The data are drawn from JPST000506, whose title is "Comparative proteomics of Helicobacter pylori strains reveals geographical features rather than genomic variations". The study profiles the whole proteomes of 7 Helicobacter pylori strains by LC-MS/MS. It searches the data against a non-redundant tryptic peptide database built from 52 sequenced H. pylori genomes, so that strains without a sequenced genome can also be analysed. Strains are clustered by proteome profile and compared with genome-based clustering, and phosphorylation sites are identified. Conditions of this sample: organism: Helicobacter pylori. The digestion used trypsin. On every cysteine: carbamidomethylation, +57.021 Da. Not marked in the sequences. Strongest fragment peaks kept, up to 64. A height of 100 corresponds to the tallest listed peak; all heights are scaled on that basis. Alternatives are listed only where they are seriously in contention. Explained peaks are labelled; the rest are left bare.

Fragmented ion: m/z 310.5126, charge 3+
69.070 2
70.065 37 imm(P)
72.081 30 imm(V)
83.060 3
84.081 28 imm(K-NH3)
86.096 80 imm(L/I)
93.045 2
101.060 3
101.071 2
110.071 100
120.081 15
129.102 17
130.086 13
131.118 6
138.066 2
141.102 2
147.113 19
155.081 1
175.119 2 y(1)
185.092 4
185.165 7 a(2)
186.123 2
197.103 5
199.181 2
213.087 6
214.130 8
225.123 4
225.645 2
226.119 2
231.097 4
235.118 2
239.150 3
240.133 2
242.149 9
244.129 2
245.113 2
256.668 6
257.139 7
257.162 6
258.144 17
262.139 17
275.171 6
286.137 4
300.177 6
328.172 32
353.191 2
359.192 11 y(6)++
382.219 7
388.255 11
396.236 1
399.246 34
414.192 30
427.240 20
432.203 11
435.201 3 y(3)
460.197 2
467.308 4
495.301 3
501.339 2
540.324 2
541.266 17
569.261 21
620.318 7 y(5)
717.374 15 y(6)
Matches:
* IVPGKMER: 0.30
* DALEIIQK: 0.20
* something unlisted: 0.50